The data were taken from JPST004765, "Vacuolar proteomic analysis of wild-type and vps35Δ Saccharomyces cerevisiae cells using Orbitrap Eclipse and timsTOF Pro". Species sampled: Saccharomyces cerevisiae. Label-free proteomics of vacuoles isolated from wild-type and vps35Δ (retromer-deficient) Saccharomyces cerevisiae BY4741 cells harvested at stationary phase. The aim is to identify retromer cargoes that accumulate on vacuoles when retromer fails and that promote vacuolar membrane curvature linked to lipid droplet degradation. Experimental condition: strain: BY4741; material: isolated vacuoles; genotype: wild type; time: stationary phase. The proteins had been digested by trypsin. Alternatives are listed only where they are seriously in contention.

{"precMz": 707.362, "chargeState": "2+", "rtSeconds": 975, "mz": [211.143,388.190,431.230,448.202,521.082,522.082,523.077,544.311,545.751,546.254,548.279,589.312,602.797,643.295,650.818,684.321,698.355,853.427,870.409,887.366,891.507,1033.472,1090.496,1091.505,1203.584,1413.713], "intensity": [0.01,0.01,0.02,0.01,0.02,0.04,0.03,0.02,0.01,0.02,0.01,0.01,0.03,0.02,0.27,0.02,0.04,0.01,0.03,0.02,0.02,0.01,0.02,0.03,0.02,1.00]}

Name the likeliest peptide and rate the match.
{"IPIGYWHVEDGK": "almost certain"}

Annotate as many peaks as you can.
448.202 (y4); 684.321 (y6); 870.409 (y7); 1033.472 (y8); 1090.496 (y9); 545.751 (y9^2+); 1203.584 (y10); 650.818 (y11^2+); 211.143 (b2); 544.311 (b5); 548.279 (b9^2+); 698.355 (precursor-18^2+); 1413.713 (precursor); 431.230 (int(PIGY))